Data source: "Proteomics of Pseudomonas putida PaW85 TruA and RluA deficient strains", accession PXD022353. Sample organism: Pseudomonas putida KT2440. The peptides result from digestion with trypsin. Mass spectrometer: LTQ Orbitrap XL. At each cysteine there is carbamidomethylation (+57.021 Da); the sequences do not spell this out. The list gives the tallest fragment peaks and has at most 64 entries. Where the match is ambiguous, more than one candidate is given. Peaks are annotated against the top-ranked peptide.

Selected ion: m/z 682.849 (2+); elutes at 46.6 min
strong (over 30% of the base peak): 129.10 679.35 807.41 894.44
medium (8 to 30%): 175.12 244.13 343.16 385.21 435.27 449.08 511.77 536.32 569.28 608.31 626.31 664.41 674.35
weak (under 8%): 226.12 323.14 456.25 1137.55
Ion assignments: 894.44 y8 | 679.35 y6 | 807.41 y7 | 511.77 y9(2+) | 626.31 y11(2+) | 569.28 y10(2+) | 244.13 int DK | 608.31 y5 | 175.12 y1 | 343.16 b3 | 1137.55 y10
Proposed sequence: INDKSQAFNTAR
Confidence: 0.99
Chemical formula: C57H93N19O20; Intensity explained: 67%; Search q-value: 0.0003; Protein's organism: Pseudomonas putida; Neutral mass: 1363.683 Da